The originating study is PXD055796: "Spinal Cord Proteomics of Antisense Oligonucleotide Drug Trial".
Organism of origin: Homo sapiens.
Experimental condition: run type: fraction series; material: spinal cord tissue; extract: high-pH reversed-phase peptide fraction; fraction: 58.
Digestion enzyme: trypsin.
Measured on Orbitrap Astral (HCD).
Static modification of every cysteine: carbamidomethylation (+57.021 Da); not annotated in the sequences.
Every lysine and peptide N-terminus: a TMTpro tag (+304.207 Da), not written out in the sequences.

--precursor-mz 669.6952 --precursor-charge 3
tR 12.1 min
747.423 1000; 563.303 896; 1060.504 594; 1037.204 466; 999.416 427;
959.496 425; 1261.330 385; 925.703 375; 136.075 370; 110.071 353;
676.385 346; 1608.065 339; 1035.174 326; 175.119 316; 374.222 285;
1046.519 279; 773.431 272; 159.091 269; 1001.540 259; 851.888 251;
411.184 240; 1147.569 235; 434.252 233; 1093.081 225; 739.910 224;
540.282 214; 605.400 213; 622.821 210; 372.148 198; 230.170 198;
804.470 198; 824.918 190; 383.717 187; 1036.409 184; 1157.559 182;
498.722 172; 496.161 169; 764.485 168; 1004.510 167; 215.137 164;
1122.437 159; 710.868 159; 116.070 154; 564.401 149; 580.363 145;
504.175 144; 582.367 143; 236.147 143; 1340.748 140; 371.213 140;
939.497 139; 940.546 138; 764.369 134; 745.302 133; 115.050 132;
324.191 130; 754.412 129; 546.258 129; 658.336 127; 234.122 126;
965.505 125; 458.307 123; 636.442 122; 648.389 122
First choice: EEIALTSGEWEVLAR
ID confidence: near certain
Mods: only the fixed ones
Molecular formula: C83[13C]7H144N20[15N]2O29
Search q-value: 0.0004
Taxon: Homo sapiens
Residues the ladder does not order: G8-E9, W10-E11, V12-A14
Marked peaks:
159.091 → imm W
175.119 → y1
434.252 → b1
458.307 → y4
563.303 → b2
648.389 → a3
676.385 → b3
747.423 → b4
773.431 → y6
959.496 → y8
1046.519 → y9
1147.569 → y10